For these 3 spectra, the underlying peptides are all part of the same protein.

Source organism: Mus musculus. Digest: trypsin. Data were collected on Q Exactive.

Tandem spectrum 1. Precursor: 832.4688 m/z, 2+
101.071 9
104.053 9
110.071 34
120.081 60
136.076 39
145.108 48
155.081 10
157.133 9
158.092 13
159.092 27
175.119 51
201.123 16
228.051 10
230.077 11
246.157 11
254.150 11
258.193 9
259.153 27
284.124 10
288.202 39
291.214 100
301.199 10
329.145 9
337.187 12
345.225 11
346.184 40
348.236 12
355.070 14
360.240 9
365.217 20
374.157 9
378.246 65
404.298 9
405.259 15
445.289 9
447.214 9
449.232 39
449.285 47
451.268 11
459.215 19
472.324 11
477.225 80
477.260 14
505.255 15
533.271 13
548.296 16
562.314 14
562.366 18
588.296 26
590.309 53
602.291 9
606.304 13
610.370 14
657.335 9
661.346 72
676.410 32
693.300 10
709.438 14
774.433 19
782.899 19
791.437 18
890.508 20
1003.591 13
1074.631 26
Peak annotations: 104.053 -> immonium M, 145.108 -> intact tag, 230.077 -> internal DN, 259.153 -> b1, 291.214 -> y1, 329.145 -> internal VDN, 346.184 -> b2, 360.240 -> y2-H2O, 378.246 -> y2, 449.232 -> a3, 449.285 -> y3, 459.215 -> b3-H2O, 477.225 -> b3, 562.314 -> a4, 562.366 -> y4, 590.309 -> b4, 661.346 -> b5, 676.410 -> y5, 774.433 -> b6, 791.437 -> y6, 890.508 -> y7, 1003.591 -> y8, 1074.631 -> y9
ID: [iTRAQ4plex]-NSMIALVDNLASK[iTRAQ4plex]
Certainty: confident, 99%

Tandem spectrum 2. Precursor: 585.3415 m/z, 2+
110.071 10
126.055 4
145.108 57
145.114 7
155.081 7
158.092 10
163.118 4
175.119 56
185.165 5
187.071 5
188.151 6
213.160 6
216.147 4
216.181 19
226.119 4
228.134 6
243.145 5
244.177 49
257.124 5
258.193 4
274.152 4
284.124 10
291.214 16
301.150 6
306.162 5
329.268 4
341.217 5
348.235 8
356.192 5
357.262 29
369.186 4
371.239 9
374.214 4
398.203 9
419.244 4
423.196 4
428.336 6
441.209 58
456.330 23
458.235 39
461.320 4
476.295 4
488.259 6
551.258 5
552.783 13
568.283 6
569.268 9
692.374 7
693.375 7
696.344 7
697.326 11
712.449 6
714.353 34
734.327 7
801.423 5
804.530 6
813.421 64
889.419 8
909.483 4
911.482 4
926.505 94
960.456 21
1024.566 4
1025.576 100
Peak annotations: 145.108 -> intact tag, 155.081 -> internal PG, 158.092 -> y1-NH3, 175.119 -> y1, 185.165 -> internal IV-CO, 187.071 -> internal GE, 213.160 -> internal IV, 216.181 -> a1, 226.119 -> internal QP, 228.134 -> internal VQ, 244.177 -> b1, 257.124 -> internal QQ, 284.124 -> internal PGE, 329.268 -> a2, 341.217 -> internal IVQ, 356.192 -> internal VQQ, 357.262 -> b2, 428.336 -> a3, 441.209 -> y4-NH3, 456.330 -> b3, 458.235 -> y4, 568.283 -> y5-H2O, 569.268 -> y5-NH3, 696.344 -> y6-H2O, 697.326 -> y6-NH3, 712.449 -> b5, 714.353 -> y6, 813.421 -> y7, 909.483 -> y8-NH3, 926.505 -> y8
ID: [iTRAQ4plex]-VIVQQPGER
Certainty: confident, 99%

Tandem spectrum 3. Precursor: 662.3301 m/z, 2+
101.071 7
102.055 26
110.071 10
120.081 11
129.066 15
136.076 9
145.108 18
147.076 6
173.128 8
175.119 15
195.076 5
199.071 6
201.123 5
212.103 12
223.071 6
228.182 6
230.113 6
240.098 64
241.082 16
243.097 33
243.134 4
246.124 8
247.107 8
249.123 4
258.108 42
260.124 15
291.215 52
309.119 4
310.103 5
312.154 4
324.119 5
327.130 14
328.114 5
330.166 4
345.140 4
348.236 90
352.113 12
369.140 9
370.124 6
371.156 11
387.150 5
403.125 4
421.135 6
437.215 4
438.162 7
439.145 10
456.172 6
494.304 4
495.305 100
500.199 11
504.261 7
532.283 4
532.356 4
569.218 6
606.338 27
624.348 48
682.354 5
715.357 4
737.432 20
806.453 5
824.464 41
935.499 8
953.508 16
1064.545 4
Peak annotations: 101.071 -> immonium Q, 102.055 -> immonium E, 120.081 -> immonium F, 145.108 -> intact tag, 173.128 -> internal SL-CO, 201.123 -> internal SL, 230.113 -> internal EQ-CO, 240.098 -> internal EQ-H2O, 243.097 -> b2, 243.134 -> internal LE, 258.108 -> internal EQ, 291.215 -> y1, 312.154 -> internal ESL-H2O, 327.130 -> internal QES-H2O, 330.166 -> internal ESL, 345.140 -> internal QES, 348.236 -> y2, 369.140 -> internal EQE-H2O, 371.156 -> b3, 387.150 -> internal EQE, 495.305 -> y3, 500.199 -> b4, 532.283 -> y8-H2O²⁺, 569.218 -> b5-H2O, 606.338 -> y4-H2O, 624.348 -> y4, 737.432 -> y5, 806.453 -> y6-H2O, 824.464 -> y6, 935.499 -> y7-H2O, 953.508 -> y7, 1064.545 -> y8-NH3
ID: [Acetyl]-AEQESLEFGK[iTRAQ4plex]
Certainty: confident, 99%

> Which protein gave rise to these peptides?
Unconventional myosin-Id (Myo1d, Q5SYD0).

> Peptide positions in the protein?
AEQESLEFGK (2-11), VIVQQPGER (191-199), NSMIALVDNLASK (570-582).

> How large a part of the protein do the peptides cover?
3% (32 of 1006 residues).